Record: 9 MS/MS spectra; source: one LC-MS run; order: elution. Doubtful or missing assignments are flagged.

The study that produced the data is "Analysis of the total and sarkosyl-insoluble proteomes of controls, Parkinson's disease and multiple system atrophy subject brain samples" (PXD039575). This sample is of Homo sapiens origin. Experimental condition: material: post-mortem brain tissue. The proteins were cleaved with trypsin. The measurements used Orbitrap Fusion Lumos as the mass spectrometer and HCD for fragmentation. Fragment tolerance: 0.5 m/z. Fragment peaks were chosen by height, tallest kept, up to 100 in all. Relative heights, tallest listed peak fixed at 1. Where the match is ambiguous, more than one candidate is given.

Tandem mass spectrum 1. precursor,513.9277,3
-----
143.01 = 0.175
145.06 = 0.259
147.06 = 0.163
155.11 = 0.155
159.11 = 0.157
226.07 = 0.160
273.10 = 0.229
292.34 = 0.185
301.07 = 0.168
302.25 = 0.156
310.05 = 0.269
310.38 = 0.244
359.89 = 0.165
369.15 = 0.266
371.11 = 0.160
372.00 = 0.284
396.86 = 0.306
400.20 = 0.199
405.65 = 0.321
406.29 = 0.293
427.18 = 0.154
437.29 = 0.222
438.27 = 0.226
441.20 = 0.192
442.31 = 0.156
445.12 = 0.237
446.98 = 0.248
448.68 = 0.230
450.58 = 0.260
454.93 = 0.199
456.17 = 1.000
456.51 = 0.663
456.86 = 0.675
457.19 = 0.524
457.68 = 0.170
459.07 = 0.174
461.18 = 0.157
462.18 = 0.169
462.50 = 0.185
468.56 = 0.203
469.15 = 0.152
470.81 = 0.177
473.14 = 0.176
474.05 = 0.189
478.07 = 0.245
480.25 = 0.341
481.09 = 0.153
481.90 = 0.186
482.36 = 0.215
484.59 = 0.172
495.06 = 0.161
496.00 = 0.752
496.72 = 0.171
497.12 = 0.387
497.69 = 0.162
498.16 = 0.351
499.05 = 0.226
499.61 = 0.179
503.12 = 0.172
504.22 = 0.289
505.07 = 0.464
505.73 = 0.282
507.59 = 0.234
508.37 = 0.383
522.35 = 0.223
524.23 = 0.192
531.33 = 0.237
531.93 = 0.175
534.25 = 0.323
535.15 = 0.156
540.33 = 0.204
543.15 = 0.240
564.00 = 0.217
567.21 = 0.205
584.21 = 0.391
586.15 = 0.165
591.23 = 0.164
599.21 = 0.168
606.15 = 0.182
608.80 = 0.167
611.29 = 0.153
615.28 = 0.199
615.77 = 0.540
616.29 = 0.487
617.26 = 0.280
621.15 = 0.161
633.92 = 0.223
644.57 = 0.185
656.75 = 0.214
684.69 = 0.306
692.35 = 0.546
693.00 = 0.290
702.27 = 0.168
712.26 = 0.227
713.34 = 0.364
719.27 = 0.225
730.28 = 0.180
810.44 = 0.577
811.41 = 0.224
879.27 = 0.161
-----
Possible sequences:
#1 TAHYGSLPQ(deam)KSHGR: 98%
Formula: C66H102N22O21
Precursor mass error: +1.5 ppm
Neutral mass: 1538.761 Da
Labelled peaks:
369.15: y3
456.17: y4
584.21: y5
713.34: y6
810.44: y7
405.65: y7^2+
462.50: y8^2+
505.73: y9^2+
534.25: y10^2+
615.77: y11^2+
684.69: y12^2+
456.86: y12^3+
480.25: y13^3+
310.05: b3
473.14: b4
730.28: b7
599.21: b6-H2O
145.06: a2
811.41: y7 isotope

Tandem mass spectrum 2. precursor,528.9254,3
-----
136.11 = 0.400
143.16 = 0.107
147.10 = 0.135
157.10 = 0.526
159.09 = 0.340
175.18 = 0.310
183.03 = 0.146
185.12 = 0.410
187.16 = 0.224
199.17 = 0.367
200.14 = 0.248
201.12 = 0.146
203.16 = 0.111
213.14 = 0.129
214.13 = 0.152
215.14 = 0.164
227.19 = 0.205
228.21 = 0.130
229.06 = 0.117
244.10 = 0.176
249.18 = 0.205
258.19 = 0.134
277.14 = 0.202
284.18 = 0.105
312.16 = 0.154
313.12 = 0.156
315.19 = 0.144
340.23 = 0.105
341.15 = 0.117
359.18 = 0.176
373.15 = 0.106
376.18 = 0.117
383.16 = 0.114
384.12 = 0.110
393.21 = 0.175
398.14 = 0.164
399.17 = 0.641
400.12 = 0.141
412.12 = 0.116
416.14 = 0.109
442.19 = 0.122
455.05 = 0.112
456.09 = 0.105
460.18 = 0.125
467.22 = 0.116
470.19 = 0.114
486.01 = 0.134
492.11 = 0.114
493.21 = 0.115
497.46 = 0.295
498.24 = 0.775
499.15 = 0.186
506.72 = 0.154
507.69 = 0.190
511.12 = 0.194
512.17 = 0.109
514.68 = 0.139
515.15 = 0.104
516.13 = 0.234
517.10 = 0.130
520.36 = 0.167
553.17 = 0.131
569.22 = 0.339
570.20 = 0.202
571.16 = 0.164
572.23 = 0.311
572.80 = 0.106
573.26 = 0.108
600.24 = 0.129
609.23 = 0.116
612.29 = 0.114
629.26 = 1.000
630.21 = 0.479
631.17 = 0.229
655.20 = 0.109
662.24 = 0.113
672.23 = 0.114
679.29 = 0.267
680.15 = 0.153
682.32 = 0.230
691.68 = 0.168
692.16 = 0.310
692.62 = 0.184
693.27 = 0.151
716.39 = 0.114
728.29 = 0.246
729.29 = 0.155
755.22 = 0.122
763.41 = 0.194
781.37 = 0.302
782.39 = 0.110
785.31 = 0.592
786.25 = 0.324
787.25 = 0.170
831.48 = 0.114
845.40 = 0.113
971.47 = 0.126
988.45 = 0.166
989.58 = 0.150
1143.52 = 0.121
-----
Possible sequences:
#1 LAQEN(deam)GWGVMVSHR: 90%
Formula: C68H105N21O21S
Precursor mass error: +1.8 ppm
Neutral mass: 1583.754 Da
Labelled peaks:
175.18: y1
312.16: y2
399.17: y3
498.24: y4
629.26: y5
728.29: y6
785.31: y7
393.21: y7^2+
971.47: y8
514.68: y9^2+
1143.52: y10
572.23: y10^2+
185.12: b2
313.12: b3
442.19: b4
612.29: y5-NH3
157.10: a2 or y1-H2O
159.09: W immonium
400.12: y3 isotope
499.15: y4 isotope
630.21: y5 isotope
786.25: y7 isotope

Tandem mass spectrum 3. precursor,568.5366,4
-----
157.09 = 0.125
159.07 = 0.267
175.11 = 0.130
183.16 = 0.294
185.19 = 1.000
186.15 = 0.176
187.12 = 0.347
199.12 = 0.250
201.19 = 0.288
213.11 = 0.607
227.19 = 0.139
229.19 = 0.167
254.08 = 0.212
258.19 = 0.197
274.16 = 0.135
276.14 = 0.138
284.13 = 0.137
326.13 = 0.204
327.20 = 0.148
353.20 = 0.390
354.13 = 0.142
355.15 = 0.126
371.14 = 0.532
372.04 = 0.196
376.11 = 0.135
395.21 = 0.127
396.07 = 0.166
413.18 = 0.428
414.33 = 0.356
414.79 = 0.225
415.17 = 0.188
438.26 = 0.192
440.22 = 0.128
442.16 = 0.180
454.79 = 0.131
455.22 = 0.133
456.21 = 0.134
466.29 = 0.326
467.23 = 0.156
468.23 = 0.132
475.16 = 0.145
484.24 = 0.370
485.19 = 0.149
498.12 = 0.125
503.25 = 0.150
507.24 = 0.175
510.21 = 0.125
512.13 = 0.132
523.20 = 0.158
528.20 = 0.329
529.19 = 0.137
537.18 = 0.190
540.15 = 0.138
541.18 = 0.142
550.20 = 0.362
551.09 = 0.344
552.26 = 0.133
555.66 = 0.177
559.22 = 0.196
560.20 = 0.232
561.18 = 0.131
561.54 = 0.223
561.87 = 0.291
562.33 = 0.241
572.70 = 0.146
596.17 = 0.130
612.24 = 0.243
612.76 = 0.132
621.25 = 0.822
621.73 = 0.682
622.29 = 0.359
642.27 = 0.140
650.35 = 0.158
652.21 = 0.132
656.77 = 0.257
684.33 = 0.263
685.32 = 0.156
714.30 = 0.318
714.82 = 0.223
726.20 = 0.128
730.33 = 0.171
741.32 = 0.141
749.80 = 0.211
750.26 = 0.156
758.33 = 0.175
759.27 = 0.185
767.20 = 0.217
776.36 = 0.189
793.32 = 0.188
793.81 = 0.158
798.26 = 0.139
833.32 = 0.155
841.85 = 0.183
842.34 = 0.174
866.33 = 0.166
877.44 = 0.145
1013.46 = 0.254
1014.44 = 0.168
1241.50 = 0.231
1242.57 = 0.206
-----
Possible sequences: unassigned
Neutral mass: 2270.117 Da

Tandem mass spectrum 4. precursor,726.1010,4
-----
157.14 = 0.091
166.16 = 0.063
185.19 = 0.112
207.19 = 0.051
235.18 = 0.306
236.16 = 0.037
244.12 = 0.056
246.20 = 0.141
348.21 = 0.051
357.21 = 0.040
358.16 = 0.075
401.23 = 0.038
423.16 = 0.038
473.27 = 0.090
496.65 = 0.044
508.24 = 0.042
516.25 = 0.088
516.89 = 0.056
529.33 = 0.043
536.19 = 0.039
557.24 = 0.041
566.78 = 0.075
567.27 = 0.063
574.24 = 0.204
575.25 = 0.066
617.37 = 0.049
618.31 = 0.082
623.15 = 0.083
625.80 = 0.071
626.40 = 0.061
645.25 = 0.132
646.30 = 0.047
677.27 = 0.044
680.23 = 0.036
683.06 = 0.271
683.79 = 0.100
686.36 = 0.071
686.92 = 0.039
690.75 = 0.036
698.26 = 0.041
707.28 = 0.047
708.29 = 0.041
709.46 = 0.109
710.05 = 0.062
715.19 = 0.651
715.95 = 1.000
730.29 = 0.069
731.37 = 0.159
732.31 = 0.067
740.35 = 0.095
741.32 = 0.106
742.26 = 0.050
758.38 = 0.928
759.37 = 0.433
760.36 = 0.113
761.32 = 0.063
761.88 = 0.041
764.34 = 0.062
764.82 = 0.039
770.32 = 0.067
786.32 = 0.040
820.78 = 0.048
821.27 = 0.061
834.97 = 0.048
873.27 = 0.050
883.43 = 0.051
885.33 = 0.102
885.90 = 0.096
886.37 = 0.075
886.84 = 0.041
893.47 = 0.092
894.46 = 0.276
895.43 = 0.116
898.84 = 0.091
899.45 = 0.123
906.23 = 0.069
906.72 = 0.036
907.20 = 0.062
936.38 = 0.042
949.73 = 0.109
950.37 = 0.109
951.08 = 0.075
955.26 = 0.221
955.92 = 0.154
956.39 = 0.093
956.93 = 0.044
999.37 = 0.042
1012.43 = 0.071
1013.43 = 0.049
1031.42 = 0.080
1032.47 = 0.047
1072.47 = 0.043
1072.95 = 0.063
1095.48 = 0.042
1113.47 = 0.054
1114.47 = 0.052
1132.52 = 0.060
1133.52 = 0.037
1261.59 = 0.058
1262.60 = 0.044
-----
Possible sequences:
#1 LATDKNDPHLC(cam)DFIETHYLNEQ(deam)VK: 50%
#2 LATDKNDPHLC(cam)DFIETHYLN(deam)EQVK: 50%
Neutral mass: 2900.375 Da
Labelled peaks for the first candidate:
246.20: y2
618.31: y5
731.37: y6
894.46: y7
1031.42: y8
516.25: y8^2+
1132.52: y9
1261.59: y10
898.84: y14^2+
955.92: y15^2+
683.06: y16^3+
1072.47: y17^2+
185.19: b2
401.23: b4
529.33: b5
758.38: b7
764.34: b13^2+
885.33: b15^2+
358.16: y3-NH3
740.35: b7-H2O
741.32: b7-NH3
157.14: a2
732.31: y6 isotope
742.26: b7-NH3 isotope
759.37: b7 isotope
895.43: y7 isotope
1032.47: y8 isotope
1262.60: y10 isotope

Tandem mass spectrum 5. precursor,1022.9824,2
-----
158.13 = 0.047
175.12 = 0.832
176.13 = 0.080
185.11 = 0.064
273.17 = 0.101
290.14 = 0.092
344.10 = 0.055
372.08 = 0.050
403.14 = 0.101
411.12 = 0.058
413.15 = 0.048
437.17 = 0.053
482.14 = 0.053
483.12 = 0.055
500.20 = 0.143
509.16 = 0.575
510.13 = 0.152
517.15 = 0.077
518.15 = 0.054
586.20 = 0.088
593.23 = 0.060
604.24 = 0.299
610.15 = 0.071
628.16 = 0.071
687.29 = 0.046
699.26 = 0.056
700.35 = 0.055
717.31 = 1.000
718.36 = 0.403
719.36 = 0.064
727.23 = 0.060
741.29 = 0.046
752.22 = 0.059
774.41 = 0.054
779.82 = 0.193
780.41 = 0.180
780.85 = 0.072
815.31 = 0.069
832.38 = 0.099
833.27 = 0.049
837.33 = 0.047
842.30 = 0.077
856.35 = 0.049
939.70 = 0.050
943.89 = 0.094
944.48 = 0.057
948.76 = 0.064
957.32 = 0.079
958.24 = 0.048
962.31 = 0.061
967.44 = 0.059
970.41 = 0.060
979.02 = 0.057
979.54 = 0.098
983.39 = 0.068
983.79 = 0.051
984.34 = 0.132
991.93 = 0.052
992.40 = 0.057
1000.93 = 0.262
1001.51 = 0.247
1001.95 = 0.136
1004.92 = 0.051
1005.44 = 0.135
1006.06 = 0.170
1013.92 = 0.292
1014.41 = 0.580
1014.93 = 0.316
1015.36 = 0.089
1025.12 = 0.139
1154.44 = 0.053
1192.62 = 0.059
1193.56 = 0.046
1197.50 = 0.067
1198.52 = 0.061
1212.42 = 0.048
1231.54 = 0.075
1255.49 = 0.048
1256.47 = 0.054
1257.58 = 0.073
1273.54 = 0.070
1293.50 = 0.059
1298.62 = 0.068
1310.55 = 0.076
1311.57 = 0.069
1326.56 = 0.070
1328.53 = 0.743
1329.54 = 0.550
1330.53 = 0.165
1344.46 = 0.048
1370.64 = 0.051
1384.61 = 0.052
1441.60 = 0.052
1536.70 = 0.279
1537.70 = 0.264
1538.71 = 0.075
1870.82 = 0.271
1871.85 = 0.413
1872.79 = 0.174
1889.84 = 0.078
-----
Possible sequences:
#1 GTGGVDTAATGGVFDISNLDR + a sodium ion in place of a proton (+21.982 Da) (site open): 90%
Neutral mass: 2043.950 Da
Labelled peaks:
175.12: y1
290.14: y2
403.14: y3
517.15: y4
604.24: y5
717.31: y6
832.38: y7
979.54: y8
1192.62: y11
1536.70: y15
837.33: y16^2+
943.89: y19^2+
273.17: b4
372.08: b5
509.16: b6
610.15: b7
752.22: b9
967.44: b12
1328.53: b15
1441.60: b16
1870.82: b20
158.13: y1-NH3
500.20: y4-NH3
586.20: y5-H2O
699.26: y6-H2O
815.31: y7-NH3
1310.55: b15-H2O
344.10: a5
1014.41: precursor-H2O^2+
1014.93: precursor-NH3^2+
510.13: b6 isotope
718.36: y6 isotope
833.27: y7 isotope
1193.56: y11 isotope
1311.57: b15-H2O isotope
1329.54: b15 isotope
1537.70: y15 isotope

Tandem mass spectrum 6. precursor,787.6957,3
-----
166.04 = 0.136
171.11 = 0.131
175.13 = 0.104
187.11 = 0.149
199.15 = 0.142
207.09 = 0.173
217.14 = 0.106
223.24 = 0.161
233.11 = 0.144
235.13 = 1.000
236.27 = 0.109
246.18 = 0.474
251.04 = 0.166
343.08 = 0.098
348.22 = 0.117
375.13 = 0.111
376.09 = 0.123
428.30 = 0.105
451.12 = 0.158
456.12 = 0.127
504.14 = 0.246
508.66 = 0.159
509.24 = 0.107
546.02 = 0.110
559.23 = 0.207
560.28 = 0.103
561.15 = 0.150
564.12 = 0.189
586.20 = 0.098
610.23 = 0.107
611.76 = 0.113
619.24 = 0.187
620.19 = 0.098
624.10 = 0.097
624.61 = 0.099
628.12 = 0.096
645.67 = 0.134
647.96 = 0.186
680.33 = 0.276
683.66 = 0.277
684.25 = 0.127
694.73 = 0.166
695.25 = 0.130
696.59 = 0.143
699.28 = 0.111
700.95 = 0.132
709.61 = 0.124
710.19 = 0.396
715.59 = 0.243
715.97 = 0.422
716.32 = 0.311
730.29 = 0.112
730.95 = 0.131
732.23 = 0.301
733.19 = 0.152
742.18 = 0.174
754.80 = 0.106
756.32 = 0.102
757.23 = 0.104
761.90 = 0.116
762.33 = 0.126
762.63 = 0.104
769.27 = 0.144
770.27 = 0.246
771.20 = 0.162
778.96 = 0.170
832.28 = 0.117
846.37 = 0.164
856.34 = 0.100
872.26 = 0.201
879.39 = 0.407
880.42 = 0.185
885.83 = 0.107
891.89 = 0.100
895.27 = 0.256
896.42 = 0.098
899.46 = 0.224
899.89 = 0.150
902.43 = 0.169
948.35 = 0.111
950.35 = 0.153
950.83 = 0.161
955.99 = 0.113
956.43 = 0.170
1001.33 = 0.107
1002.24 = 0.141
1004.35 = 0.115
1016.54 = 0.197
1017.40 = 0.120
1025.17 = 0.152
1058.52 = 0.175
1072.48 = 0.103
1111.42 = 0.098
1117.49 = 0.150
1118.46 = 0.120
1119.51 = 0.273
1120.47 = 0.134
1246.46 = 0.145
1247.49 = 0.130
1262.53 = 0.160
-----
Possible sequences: no reliable match
Neutral mass: 2360.065 Da

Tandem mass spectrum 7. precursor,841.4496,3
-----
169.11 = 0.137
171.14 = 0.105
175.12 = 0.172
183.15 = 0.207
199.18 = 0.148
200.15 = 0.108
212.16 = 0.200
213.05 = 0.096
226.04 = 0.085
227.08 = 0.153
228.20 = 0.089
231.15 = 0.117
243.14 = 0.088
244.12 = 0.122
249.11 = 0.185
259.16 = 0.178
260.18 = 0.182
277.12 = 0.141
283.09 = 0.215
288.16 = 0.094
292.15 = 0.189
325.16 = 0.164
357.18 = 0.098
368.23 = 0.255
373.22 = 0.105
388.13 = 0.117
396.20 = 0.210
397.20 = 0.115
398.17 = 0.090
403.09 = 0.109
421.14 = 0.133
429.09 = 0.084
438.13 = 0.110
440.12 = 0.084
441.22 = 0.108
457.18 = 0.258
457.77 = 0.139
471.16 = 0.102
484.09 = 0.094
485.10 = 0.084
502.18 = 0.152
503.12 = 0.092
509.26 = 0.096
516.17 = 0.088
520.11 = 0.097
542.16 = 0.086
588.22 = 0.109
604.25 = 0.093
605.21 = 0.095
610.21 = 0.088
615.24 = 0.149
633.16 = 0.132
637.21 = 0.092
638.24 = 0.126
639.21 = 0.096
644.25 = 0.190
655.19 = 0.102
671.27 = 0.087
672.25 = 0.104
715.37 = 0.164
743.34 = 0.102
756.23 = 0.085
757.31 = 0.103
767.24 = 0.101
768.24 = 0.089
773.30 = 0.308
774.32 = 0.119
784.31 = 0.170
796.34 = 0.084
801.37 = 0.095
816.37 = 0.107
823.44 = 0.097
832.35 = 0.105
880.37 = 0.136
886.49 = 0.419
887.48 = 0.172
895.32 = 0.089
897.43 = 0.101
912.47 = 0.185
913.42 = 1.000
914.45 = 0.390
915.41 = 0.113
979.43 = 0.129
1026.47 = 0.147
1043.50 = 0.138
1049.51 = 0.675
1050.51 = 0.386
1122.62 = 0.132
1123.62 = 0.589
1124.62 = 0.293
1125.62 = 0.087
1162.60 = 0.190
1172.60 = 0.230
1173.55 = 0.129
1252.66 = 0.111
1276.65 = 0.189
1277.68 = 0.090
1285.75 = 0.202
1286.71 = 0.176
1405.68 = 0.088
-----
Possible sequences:
#1 LAQQYYLVYQEPIPTAQLVQ(deam)R: 95%
Formula: C117H180N28O34
Precursor mass error: +2.1 ppm
Neutral mass: 2521.327 Da
Labelled peaks:
175.12: y1
403.09: y3
516.17: y4
644.25: y5
715.37: y6
816.37: y7
913.42: y8
1026.47: y9
1123.62: y10
1252.66: y11
441.22: b4
604.25: b5
767.24: b6
880.37: b7
979.43: b8
914.45: y8 isotope
1124.62: y10 isotope

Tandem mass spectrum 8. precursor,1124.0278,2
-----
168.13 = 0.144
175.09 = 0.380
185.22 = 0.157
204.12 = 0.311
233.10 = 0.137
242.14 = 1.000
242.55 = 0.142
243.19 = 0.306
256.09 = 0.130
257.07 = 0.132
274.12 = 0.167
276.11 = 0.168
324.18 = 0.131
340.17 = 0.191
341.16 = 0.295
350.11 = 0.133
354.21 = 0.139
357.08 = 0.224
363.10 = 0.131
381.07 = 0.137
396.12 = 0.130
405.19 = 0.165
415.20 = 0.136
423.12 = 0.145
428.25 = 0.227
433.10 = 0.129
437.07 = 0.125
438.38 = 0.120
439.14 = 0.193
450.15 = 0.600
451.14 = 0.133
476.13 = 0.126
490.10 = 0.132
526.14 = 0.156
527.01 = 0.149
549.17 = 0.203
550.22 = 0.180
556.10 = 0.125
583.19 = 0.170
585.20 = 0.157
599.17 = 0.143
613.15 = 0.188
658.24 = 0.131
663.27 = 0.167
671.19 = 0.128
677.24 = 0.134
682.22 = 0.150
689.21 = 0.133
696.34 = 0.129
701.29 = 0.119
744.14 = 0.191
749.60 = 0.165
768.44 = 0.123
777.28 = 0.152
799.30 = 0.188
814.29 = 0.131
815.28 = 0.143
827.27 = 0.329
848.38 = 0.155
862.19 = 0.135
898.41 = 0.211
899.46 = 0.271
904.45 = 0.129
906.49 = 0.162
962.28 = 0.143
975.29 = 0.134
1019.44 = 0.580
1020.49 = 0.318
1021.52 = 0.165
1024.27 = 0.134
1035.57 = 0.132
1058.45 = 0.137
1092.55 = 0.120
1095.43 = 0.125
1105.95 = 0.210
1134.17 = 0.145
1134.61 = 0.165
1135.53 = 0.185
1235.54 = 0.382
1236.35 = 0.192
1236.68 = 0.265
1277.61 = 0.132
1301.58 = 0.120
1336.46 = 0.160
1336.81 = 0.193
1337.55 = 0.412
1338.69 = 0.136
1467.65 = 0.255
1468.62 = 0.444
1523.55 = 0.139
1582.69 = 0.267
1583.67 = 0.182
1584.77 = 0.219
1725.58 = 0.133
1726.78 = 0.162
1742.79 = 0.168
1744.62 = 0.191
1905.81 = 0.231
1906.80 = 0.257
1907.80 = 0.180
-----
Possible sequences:
#1 LQVYC(cam)DMTTDGGGWIVFQR picked at isotope +1: 99%
Formula: C99H148N26O30S2
Neutral mass: 2246.041 Da (M+1 peak)
Labelled peaks:
175.09: y1
450.15: y3
549.17: y4
848.38: y6
1019.44: y9
1134.61: y10
1235.54: y11
1467.65: y13
1582.69: y14
1742.79: y15
1905.81: y16
242.14: b2
341.16: b3
324.18: b3-NH3
1095.43: b9-NH3
451.14: y3 isotope
1020.49: y9 isotope
1236.35: y11 isotope
1583.67: y14 isotope
1906.80: y16 isotope

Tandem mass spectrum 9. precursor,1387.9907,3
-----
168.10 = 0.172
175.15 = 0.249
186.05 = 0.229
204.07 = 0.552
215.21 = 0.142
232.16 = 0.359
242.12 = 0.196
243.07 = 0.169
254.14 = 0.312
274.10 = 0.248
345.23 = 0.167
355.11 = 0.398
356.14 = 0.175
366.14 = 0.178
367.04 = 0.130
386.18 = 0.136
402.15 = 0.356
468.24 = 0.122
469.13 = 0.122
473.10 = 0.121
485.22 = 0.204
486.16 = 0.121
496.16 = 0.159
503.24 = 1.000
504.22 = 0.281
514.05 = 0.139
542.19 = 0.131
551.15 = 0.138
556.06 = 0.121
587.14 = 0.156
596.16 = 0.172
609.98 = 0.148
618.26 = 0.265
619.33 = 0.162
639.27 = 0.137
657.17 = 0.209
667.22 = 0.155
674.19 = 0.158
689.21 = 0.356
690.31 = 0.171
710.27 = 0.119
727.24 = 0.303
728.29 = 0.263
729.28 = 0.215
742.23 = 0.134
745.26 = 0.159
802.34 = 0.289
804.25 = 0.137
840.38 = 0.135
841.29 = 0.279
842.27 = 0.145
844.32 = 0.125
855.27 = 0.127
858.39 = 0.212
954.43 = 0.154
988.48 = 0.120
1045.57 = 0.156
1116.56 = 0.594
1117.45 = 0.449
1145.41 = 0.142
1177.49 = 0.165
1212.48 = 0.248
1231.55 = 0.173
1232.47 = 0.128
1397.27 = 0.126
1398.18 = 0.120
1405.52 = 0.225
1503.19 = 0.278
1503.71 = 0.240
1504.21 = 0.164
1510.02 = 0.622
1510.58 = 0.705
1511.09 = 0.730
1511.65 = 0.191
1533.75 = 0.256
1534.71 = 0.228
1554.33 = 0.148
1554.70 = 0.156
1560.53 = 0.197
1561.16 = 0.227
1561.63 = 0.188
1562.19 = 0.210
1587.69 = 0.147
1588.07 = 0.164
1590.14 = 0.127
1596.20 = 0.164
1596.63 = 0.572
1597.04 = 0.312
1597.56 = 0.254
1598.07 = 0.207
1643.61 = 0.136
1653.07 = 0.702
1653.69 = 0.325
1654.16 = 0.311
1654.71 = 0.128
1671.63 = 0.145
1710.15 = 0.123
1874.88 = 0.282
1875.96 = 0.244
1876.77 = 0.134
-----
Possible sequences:
#1 AC(cam)LQNSAIIATPEQLQAAYEDGFHQC(pam)DAGWLADQTVR: 75%
Neutral mass: 4160.950 Da
Labelled peaks:
175.15: y1
274.10: y2
503.24: y4
618.26: y5
689.21: y6
802.34: y7
402.15: y7^2+
988.48: y8
1045.57: y9
1116.56: y10
1231.55: y11
1405.52: y12
1533.75: y13
1874.88: y16
1177.49: y20^2+
1212.48: y21^2+
1397.27: y24^2+
1510.58: y26^2+
1561.16: y27^2+
1596.63: y28^2+
1653.07: y29^2+
232.16: b2
473.10: b4
587.14: b5
674.19: b6
745.26: b7
858.39: b8
485.22: y4-H2O
1653.69: y14-NH3
657.17: b6-NH3
727.24: b7-H2O
840.38: b8-H2O
841.29: b8-NH3
954.43: b9-NH3
204.07: a2
345.23: b3 or y6^2+
504.22: y4 isotope
690.31: y6 isotope
842.27: b8-NH3 isotope
1117.45: y10 isotope
1232.47: y11 isotope
1534.71: y13 isotope
1875.96: y16 isotope